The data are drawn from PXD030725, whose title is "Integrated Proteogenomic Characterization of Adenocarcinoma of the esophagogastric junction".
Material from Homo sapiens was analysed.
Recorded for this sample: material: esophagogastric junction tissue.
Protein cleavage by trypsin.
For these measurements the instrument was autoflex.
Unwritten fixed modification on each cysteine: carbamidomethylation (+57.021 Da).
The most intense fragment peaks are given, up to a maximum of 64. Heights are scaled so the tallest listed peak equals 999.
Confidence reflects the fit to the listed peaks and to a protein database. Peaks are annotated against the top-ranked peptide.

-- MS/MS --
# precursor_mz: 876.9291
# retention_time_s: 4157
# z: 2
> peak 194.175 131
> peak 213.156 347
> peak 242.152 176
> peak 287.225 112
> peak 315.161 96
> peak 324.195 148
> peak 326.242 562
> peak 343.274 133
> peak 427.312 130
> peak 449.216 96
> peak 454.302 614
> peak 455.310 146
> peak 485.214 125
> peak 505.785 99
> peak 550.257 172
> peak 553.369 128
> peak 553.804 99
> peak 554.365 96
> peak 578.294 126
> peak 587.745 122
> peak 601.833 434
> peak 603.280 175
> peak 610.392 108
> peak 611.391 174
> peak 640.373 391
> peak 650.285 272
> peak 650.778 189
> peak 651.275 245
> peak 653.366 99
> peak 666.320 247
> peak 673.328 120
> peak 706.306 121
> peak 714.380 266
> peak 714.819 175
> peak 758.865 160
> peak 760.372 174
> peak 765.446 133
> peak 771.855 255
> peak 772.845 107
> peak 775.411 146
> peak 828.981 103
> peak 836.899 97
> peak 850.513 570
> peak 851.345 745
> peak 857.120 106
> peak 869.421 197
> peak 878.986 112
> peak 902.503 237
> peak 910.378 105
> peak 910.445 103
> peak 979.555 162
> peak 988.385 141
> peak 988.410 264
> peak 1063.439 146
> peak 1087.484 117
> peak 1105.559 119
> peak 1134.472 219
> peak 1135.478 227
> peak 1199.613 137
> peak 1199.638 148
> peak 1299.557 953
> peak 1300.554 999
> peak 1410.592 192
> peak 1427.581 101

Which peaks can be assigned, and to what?
y11 iso1 = 1300.554, y11 = 1299.557, y7 = 851.345, b4 = 454.302, b3 = 326.242, b2 = 213.156, y11++ = 650.285, y8 = 988.410, b8 = 902.503, y12-NH3 = 1410.592, b13++ = 758.865, b7 = 765.446, y9 = 1087.484

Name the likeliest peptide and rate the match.
#1 VILQPDVHPGNCWAF (confident)

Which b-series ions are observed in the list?
b2, b3, b4, b7, b8 and b13.

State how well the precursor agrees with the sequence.
Taking 876.9300 as the calculated m/z, the error equals -1.0 ppm.

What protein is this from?
SUN domain-containing protein 2 (SUN2, Q9UH99), residues 590 to 604.

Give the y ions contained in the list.
y7, y8, y9 and y11.